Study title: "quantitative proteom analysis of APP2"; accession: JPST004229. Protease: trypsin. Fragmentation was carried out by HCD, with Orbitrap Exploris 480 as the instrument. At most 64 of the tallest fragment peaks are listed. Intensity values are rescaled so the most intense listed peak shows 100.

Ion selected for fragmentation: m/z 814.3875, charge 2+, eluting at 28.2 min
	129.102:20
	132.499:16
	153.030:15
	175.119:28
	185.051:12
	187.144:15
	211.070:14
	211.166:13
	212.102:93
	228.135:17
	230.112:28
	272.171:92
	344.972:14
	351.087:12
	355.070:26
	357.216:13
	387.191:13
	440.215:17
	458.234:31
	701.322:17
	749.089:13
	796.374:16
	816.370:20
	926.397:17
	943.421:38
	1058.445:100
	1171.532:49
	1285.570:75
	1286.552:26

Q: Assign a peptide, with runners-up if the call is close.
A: ASALNLDQNNEGEPR (near certain, 99%)

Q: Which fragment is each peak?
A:
mz,ion
175.119,y1
212.102,b3-H2O
228.135,int(LN)
230.112,b3
272.171,y2
440.215,b5-NH3
458.234,y4
701.322,y6
796.374,b8-NH3
926.397,y8-NH3
943.421,y8
1058.445,y9
1171.532,y10
1285.570,y11

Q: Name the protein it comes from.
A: Beta-amylase 1, chloroplastic (BAM1, Q9LIR6), residues 494 to 508 (other genes whose proteins hold it: 1).

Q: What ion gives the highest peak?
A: m/z 1058.445 is y9: the last 9 residues (DQNNEGEPR), charge 1+.

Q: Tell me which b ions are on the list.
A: b3.